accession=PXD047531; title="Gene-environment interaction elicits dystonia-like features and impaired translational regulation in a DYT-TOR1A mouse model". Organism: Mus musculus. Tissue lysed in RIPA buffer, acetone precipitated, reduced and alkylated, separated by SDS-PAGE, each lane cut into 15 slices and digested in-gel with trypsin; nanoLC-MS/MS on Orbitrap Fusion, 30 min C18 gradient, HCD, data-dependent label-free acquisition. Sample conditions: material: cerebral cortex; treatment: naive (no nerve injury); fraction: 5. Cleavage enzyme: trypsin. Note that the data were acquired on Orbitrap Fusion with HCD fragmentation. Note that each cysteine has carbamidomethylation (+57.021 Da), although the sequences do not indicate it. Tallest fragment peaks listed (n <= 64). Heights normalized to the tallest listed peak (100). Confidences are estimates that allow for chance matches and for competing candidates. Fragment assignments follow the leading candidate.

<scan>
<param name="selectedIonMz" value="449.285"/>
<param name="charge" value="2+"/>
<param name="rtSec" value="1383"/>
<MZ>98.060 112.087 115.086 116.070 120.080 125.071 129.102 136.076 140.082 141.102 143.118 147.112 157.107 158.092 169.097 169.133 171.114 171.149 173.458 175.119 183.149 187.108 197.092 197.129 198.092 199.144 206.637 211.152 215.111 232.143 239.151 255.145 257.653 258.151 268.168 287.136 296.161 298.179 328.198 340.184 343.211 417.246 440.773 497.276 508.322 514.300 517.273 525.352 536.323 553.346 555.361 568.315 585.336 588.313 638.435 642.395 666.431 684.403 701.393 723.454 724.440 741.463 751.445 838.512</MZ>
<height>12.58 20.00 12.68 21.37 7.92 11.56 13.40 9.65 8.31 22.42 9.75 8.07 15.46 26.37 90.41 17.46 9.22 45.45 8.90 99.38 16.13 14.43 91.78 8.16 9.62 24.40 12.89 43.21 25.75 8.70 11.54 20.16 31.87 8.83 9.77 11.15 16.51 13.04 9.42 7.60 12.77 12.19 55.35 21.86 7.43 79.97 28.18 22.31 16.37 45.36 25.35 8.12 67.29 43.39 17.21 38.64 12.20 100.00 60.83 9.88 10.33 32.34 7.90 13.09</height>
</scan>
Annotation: immonium R-NH3 at 112.087, y1-H2O at 157.107, y1-NH3 at 158.092, y1 at 175.119, y2-NH3 at 215.111, y2 at 232.143, b2-NH3 at 239.151, b5-H2O²⁺ at 268.168, internal-SPL at 298.179, y3-NH3 at 328.198, b3 at 343.211, precursor-NH3²⁺ at 440.773, a5 at 525.352, b5-NH3 at 536.323, b5 at 553.346, y5 at 555.361, a6 at 638.435, y6 at 642.395, b6 at 666.431, b7 at 723.454, y7-NH3 at 724.440, y7 at 741.463
Candidates:
1. RVSPLIGR (99%)
Modifications: none; Calculated monoisotopic mass: 896.5556 Da; Intensity explained: 33%; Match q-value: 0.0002; Source protein: Sideroflexin-1 (Sfxn1, Q99JR1); Location: 171-178; Precursor neutral mass: 896.555 Da